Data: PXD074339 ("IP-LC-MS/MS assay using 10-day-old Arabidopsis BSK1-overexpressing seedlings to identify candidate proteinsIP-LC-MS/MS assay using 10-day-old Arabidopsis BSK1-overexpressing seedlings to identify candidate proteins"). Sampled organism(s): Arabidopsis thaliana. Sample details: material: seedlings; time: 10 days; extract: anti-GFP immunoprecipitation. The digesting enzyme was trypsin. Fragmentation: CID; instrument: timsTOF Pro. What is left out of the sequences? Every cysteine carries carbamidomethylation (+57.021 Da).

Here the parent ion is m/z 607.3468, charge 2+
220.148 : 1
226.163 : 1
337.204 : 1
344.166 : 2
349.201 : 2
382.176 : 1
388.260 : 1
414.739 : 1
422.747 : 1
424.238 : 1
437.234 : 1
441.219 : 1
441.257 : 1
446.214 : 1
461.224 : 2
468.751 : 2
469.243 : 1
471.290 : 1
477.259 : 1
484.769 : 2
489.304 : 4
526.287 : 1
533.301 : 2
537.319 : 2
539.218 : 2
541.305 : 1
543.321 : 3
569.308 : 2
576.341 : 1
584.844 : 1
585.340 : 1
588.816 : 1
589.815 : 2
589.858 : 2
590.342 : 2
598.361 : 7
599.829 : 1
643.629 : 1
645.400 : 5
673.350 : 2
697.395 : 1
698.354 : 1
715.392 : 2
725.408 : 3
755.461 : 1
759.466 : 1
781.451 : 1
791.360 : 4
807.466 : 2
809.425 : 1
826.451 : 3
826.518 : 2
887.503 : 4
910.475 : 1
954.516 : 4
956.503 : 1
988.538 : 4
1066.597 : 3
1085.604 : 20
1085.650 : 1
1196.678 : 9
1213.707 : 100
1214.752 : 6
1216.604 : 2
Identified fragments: y3 +QLK (388.260), y4 +T (489.304), y6 +GV (645.400), y8 +NQ (887.503), y9 +T (988.538), y10 +P (1085.604), b4 (441.257), b5 +Q (569.308), b7 +GV (725.408), b8 +T (826.451), b9 +Q (954.516), y4-H2O (471.290), y7-H2O (755.461), b8-NH3 (809.425), b9-H2O^2 (468.751), b9-NH3^2 (469.243), parent-H2O^2 (598.361), parent (1213.707)
Leading candidate: KPTNQGVTQLK
Reliability: 99%
Mods: none; Chemical formula: C52H92N16O17; Monoisotopic mass: 1212.6826 Da; Precursor error: -3.0 ppm; Share of listed intensity explained: 66%; Measured neutral mass: 1212.679 Da; Cleavage: one end was not made by the enzyme